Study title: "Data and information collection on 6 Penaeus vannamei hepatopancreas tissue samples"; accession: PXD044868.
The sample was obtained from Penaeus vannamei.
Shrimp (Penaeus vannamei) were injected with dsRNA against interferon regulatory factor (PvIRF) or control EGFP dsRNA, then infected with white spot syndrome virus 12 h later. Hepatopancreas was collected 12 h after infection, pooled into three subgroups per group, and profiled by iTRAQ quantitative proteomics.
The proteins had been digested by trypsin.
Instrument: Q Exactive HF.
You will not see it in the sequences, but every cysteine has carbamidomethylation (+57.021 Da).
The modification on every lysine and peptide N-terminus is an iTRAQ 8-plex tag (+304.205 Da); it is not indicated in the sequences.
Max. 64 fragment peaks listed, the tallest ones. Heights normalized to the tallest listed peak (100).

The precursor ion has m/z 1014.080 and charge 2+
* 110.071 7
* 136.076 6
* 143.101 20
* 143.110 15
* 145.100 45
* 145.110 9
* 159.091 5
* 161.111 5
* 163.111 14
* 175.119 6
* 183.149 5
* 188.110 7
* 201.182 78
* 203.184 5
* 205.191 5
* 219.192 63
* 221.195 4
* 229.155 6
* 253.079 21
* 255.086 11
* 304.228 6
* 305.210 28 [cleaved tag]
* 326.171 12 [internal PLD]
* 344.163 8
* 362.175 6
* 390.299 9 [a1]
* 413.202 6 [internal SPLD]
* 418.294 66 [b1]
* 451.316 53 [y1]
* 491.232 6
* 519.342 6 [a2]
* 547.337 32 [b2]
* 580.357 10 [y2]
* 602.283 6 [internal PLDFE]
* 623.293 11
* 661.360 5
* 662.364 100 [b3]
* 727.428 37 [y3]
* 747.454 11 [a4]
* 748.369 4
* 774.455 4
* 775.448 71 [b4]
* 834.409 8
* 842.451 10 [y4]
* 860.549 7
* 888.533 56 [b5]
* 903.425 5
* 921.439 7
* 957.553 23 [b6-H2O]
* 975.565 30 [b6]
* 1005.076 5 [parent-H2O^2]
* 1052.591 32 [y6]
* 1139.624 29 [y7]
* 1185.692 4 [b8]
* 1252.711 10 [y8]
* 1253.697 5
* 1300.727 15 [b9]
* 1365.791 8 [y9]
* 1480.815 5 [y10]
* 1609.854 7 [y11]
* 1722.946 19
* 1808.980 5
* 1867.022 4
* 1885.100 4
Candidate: LEDLISPLDFEK
Conf.: 99%
Calculated monoisotopic mass: 2026.1448 Da; Backbone bonds with an ion: 10 of 11; From protein: 4F2 cell-surface antigen heavy chain (C7M84_018064, A0A3R7PZ26); Location: 141-152; Taxon: Penaeus vannamei; Measured neutral mass: 2026.145 Da; Order not fixed by the main ion series: P7-L8